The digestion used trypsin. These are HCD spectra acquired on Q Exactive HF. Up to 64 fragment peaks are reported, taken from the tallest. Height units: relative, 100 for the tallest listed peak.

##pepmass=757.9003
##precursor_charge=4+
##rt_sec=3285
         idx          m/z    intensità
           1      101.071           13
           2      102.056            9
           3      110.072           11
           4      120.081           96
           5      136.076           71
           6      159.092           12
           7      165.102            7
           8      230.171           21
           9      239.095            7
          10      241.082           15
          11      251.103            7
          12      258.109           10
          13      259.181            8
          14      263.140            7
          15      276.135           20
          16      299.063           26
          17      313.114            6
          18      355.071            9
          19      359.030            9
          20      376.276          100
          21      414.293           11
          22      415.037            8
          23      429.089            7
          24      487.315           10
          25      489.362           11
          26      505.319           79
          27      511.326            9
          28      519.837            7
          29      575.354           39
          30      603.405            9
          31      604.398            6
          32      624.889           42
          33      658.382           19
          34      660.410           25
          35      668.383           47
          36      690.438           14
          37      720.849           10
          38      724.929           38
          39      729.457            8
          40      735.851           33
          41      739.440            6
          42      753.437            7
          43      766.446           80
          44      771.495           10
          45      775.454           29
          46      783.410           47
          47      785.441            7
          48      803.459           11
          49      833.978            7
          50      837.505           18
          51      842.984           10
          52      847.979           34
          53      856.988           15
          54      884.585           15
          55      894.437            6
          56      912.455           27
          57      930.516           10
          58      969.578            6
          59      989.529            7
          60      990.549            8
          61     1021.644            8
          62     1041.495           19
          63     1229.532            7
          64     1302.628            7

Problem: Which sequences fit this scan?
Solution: (tmt)-ALPLFLHQVAETYFQEEDYEK(tmt)
Match probability: 0.99

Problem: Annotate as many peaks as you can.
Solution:
ion	m/z
y_1 +K(tmt)	376.28
y_2 +E	505.32
y_3 +Y	668.38
y_4 +D	783.41
y_5 +E	912.46
y_6 +E	1041.50
b_2 +(tmt)-AL	414.29
b_5 +PLF	771.50
b_6 +L	884.59
b_7 +H	1021.64
b_7++	511.33
b_8++ +Q	575.35
b_9++ +V	624.89
b_10++ +A	660.41
b_11++ +E	724.93
b_12++ +T	775.45
b_13++ +Y	856.99
b_14++ +F	930.52
y_2-H2O	487.32
y_5-H2O	894.44
b_12-H2O++	766.45
b_13-H2O++	847.98
QE internal	258.11
FQ internal	276.14
immonium Q	101.07
immonium E	102.06
immonium H	110.07
immonium F	120.08
immonium Y	136.08
intact tag	230.17

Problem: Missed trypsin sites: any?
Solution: It has none.

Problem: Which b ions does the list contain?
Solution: b2, b5, b6, b7, b8, b9, b10, b11, b12, b13 and b14.

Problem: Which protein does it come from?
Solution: Consortin, connexin sorting protein (Cnst, A0A8I5ZKG8), residues 257 to 277.